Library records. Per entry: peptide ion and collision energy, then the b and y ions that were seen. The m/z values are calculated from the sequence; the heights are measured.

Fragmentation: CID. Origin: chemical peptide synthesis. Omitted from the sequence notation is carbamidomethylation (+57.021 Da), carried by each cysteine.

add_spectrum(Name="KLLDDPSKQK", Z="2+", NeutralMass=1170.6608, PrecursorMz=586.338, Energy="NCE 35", masses=np.array([242.186, 275.171, 294.179, 355.270, 385.208, 403.266, 409.206, 449.256, 465.748, 470.297, 490.298, 522.290, 587.351, 682.377, 702.378, 769.409, 817.405, 897.504, 930.489, 1025.563, 1043.573]), heights=np.array([0.10, 0.31, 0.01, 0.15, 0.08, 0.04, 0.11, 0.03, 0.06, 0.79, 0.09, 1.00, 0.01, 0.02, 0.52, 0.04, 0.21, 0.27, 0.41, 0.18, 0.29]), ann=["b2", "y2", "y5²⁺", "b3", "b7²⁺", "y3", "y7²⁺", "b8²⁺", "y8²⁺", "b4", "y4", "y9²⁺", "y5", "b6", "y6", "b7", "y7", "b8", "y8", "b9", "y9"])

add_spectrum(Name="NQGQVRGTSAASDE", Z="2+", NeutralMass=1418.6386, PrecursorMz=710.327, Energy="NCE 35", masses=np.array([243.109, 263.087, 300.130, 350.119, 421.157, 421.217, 428.189, 447.202, 464.733, 492.194, 496.736, 500.252, 527.257, 535.771, 579.226, 579.286, 589.276, 636.800, 653.305, 680.273, 683.358, 737.295, 740.380, 841.427, 893.396, 928.460, 992.464, 999.497, 1070.534, 1120.523, 1157.566, 1177.544, 1272.593]), heights=np.array([0.14, 0.15, 0.03, 0.31, 0.26, 0.26, 0.11, 0.01, 0.01, 0.18, 0.01, 0.08, 0.30, 0.21, 0.42, 0.42, 0.03, 1.00, 0.11, 0.04, 0.43, 0.17, 0.05, 0.38, 0.37, 0.30, 0.27, 0.69, 0.82, 0.06, 0.13, 0.52, 0.01]), ann=["b2", "y2", "b3", "y3", "y4", "b8²⁺", "b4", "y9²⁺", "b9²⁺", "y5", "y10²⁺", "b10²⁺", "b5", "b11²⁺", "y6", "b12²⁺", "y12²⁺", "b13²⁺", "y13²⁺", "y7", "b6", "y8", "b7", "b8", "y9", "b9", "y10", "b10", "b11", "y11", "b12", "y12", "b13"])

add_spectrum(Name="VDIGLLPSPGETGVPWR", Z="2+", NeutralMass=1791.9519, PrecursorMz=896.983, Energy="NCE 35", masses=np.array([328.187, 361.198, 385.208, 451.230, 458.251, 498.292, 543.272, 557.319, 591.799, 611.376, 614.341, 648.341, 704.883, 708.429, 715.389, 733.394, 789.936, 795.461, 844.431, 847.449, 949.535, 998.505, 1078.578, 1085.537, 1179.626, 1182.590, 1236.647, 1295.674, 1335.715, 1408.758, 1432.768, 1465.780, 1618.848]), heights=np.array([0.01, 0.01, 0.01, 0.01, 0.16, 0.09, 0.01, 0.01, 0.03, 0.36, 0.01, 0.07, 0.01, 0.01, 0.03, 0.02, 0.06, 0.04, 0.01, 0.01, 0.01, 0.11, 0.01, 0.02, 0.01, 1.00, 0.01, 0.11, 0.17, 0.01, 0.01, 0.01, 0.01]), ann=["b3", "y2", "b4", "y8²⁺", "y3", "b5", "y10²⁺", "y4", "y11²⁺", "b6", "y5", "y12²⁺", "y13²⁺", "b7", "y6", "y14²⁺", "y15²⁺", "b8", "y7", "y16²⁺", "b10", "y9", "b11", "y10", "b12", "y11", "b13", "y12", "b14", "y13", "b15", "y14", "b16"])

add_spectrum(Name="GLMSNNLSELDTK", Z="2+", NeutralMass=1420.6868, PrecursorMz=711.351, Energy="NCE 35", masses=np.array([248.160, 302.153, 363.187, 389.185, 403.219, 460.240, 476.271, 503.228, 517.262, 560.778, 605.314, 617.271, 626.298, 682.840, 692.346, 730.355, 805.430, 817.387, 919.473, 946.430, 1033.516, 1059.514, 1120.548, 1174.541, 1251.589, 1275.589]), heights=np.array([0.15, 0.06, 0.27, 0.05, 0.01, 0.01, 0.29, 0.03, 0.01, 0.06, 0.23, 0.15, 1.00, 0.02, 0.83, 0.10, 0.26, 0.04, 0.26, 0.11, 0.26, 0.19, 0.71, 0.21, 0.12, 0.05]), ann=["y2", "b3", "y3", "b4", "y7²⁺", "y8²⁺", "y4", "b5", "y9²⁺", "y10²⁺", "y5", "b6", "y11²⁺", "y12²⁺", "y6", "b7", "y7", "b8", "y8", "b9", "y9", "b10", "y10", "b11", "y11", "b12"])

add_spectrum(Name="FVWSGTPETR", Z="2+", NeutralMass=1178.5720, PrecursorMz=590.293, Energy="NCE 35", masses=np.array([175.119, 247.144, 276.167, 302.158, 374.185, 405.209, 433.223, 467.225, 502.262, 516.759, 520.255, 577.277, 603.310, 660.331, 678.325, 747.363, 775.377, 904.420, 933.442, 1005.468, 1032.511]), heights=np.array([0.01, 0.20, 0.04, 0.01, 0.01, 0.01, 0.17, 1.00, 0.44, 0.04, 0.35, 0.06, 0.17, 0.65, 0.19, 0.41, 0.01, 0.03, 0.85, 0.01, 0.02]), ann=["y1", "b2", "y2", "y5²⁺", "y7²⁺", "y3", "b3", "y8²⁺", "y4", "y9²⁺", "b4", "b5", "y5", "y6", "b6", "y7", "b7", "b8", "y8", "b9", "y9"])

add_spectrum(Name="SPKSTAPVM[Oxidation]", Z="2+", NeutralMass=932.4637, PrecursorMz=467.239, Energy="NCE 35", masses=np.array([166.053, 185.092, 251.137, 265.122, 286.656, 313.187, 335.182, 362.174, 375.197, 384.716, 400.219, 423.723, 433.212, 501.267, 534.259, 572.304, 621.291, 669.357, 749.386, 768.425, 846.439]), heights=np.array([0.45, 0.14, 0.01, 0.04, 0.01, 0.04, 0.04, 0.74, 0.02, 0.05, 0.01, 0.03, 0.08, 0.06, 0.01, 0.75, 0.03, 0.05, 0.03, 1.00, 0.01]), ann=["y1", "b2", "b5²⁺", "y2", "b6²⁺", "b3", "b7²⁺", "y3", "y7²⁺", "b8²⁺", "b4", "y8²⁺", "y4", "b5", "y5", "b6", "y6", "b7", "y7", "b8", "y8"])

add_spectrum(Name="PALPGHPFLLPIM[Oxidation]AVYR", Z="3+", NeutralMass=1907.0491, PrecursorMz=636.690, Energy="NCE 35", masses=np.array([219.129, 282.181, 287.161, 328.165, 335.687, 338.182, 379.234, 409.221, 433.234, 436.255, 437.251, 465.763, 489.776, 508.288, 522.305, 546.318, 570.832, 573.314, 619.852, 627.374, 655.323, 668.378, 670.367, 700.892, 736.908, 765.419, 768.407, 785.944, 813.945, 817.436, 865.460, 867.476, 870.487, 906.005, 930.520, 978.544, 1043.604, 1091.628, 1140.656, 1238.697, 1253.740, 1335.749, 1472.808]), heights=np.array([0.01, 0.12, 0.02, 0.01, 0.02, 0.03, 0.01, 0.15, 0.46, 0.01, 0.03, 0.48, 0.06, 0.34, 0.40, 0.06, 0.07, 0.23, 0.04, 0.10, 0.12, 0.29, 0.01, 0.02, 0.04, 0.04, 0.05, 0.03, 1.00, 0.09, 0.80, 0.14, 0.54, 0.17, 0.12, 0.10, 0.25, 0.05, 0.01, 0.01, 0.01, 0.03, 0.01]), ann=["y3²⁺", "b3", "b6²⁺", "y5²⁺", "b7²⁺", "y2", "b4", "b8²⁺", "y7²⁺", "b5", "y3", "b9²⁺", "y8²⁺", "y4", "b10²⁺", "y9²⁺", "b11²⁺", "b6", "y10²⁺", "b12²⁺", "y5", "y11²⁺", "b7", "b13²⁺", "y12²⁺", "y13²⁺", "y6", "b15²⁺", "y14²⁺", "b8", "y7", "b16²⁺", "y15²⁺", "y16²⁺", "b9", "y8", "b10", "y9", "b11", "y10", "b12", "y11", "y12"])

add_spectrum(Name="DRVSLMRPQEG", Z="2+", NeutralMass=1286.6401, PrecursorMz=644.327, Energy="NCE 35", masses=np.array([205.082, 272.135, 286.164, 333.140, 359.171, 371.204, 430.193, 458.236, 459.229, 478.261, 542.290, 571.320, 586.294, 586.814, 606.811, 702.360, 717.335, 830.419, 858.461, 917.451, 955.514, 1016.519, 1083.573, 1172.620, 1212.615]), heights=np.array([0.01, 0.03, 0.01, 0.02, 0.02, 0.02, 0.08, 0.04, 0.02, 0.02, 0.04, 0.09, 0.15, 1.00, 0.31, 0.04, 0.05, 0.03, 0.04, 0.07, 0.01, 0.08, 0.02, 0.01, 0.01]), ann=["y2", "b2", "b5²⁺", "y3", "y6²⁺", "b3", "y4", "b4", "y8²⁺", "b8²⁺", "b9²⁺", "b5", "y5", "y10²⁺", "b10²⁺", "b6", "y6", "y7", "b7", "y8", "b8", "y9", "b9", "y10", "b10"])

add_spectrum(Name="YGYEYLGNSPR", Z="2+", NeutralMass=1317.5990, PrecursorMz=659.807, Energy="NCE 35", masses=np.array([221.092, 272.172, 322.180, 359.204, 384.155, 403.711, 468.233, 473.247, 513.198, 530.268, 549.764, 578.275, 643.352, 676.261, 789.345, 806.416, 846.367, 935.458, 960.410, 1047.442, 1098.521, 1144.495, 1155.543]), heights=np.array([0.03, 0.11, 0.01, 0.16, 0.12, 0.01, 0.03, 0.13, 0.30, 1.00, 0.18, 0.01, 0.58, 0.15, 0.44, 0.68, 0.06, 0.34, 0.04, 0.07, 0.05, 0.01, 0.04]), ann=["b2", "y2", "y6²⁺", "y3", "b3", "y7²⁺", "y8²⁺", "y4", "b4", "y5", "y9²⁺", "y10²⁺", "y6", "b5", "b6", "y7", "b7", "y8", "b8", "b9", "y9", "b10", "y10"])

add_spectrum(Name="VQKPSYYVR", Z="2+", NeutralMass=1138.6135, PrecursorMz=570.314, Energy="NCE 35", masses=np.array([175.119, 227.145, 228.134, 274.187, 344.177, 352.192, 356.229, 392.703, 433.724, 437.251, 453.282, 456.751, 483.258, 520.780, 600.314, 687.346, 703.377, 784.399, 866.441, 912.494, 965.509, 1040.552]), heights=np.array([0.02, 0.01, 0.18, 0.01, 0.01, 0.01, 0.03, 0.02, 0.01, 0.02, 0.01, 0.47, 0.01, 0.04, 0.01, 0.03, 0.01, 1.00, 0.01, 0.25, 0.02, 0.01]), ann=["y1", "b4²⁺", "b2", "y2", "y5²⁺", "b6²⁺", "b3", "y6²⁺", "b7²⁺", "y3", "b4", "y7²⁺", "b8²⁺", "y8²⁺", "y4", "y5", "b6", "y6", "b7", "y7", "b8", "y8"])

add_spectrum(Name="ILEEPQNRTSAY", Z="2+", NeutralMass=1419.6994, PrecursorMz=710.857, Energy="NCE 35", masses=np.array([227.175, 253.118, 340.150, 356.175, 356.218, 420.204, 441.198, 468.730, 485.261, 490.762, 533.252, 541.285, 582.313, 584.801, 597.299, 597.773, 620.320, 654.315, 824.415, 839.401, 936.453, 980.516, 1065.496, 1081.564, 1168.596, 1194.539, 1239.633, 1307.623]), heights=np.array([0.11, 0.06, 0.03, 0.14, 0.14, 0.01, 0.07, 0.24, 0.31, 0.01, 0.06, 0.03, 0.01, 0.20, 0.43, 0.43, 0.74, 0.09, 0.03, 0.03, 1.00, 0.13, 0.27, 0.12, 0.12, 0.20, 0.03, 0.01]), ann=["b2", "y2", "y3", "y6²⁺", "b3", "y7²⁺", "y4", "y8²⁺", "b4", "b8²⁺", "y9²⁺", "b9²⁺", "b5", "b10²⁺", "y5", "y10²⁺", "b11²⁺", "y11²⁺", "b7", "y7", "y8", "b8", "y9", "b9", "b10", "y10", "b11", "y11"])